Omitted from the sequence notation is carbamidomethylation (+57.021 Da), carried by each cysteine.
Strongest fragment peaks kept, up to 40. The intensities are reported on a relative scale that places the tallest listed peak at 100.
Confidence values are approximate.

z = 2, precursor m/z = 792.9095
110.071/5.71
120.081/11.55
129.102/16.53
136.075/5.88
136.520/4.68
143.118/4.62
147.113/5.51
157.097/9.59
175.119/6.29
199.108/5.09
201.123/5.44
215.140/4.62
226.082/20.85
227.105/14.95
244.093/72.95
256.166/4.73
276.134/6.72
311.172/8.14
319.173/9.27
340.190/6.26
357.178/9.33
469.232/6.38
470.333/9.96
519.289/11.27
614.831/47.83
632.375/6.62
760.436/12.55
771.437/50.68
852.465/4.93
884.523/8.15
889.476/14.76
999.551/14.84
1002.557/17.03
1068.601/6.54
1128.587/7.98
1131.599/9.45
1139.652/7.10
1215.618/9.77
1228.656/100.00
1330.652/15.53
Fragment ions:
y(1): 175.119
y(3): 319.173
y(5): 519.289
y(6): 632.375
y(7): 760.436
y(8): 889.476
y(9): 1002.557
y(10): 1131.599
y(11): 1228.656
y(11)²⁺: 614.831
b(2): 244.093
b(3): 357.178
b(2)-H2O: 226.082
PE-CO internal: 199.108
LS internal: 201.123
PE internal: 227.105
IPE internal: 340.190
PELE internal: 469.232
Best candidate: ENIPELEQLSIGSR
ID confidence: probable
Mods: none
Formula: C67H113N19O25
Calculated mass: 1583.8155 Da
Precursor error: -7.0 ppm
Backbone bonds with an ion: 10 of 13
Source protein: Protein prune homolog 2 (Prune2, Q52KR3)
Precursor neutral mass: 1583.804 Da

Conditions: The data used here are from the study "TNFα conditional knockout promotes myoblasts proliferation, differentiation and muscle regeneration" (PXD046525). Derived from Mus musculus. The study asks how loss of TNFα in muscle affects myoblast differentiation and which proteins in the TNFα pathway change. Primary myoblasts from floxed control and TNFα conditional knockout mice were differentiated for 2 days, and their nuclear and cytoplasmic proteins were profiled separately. Conditions of this sample: material: primary myoblasts; genotype: floxed control (Tnf flox); time: 2 days differentiation; extract: cytoplasmic protein fraction. Proteins were subjected to digestion with trypsin. Measured on Orbitrap Exploris 480 (HCD).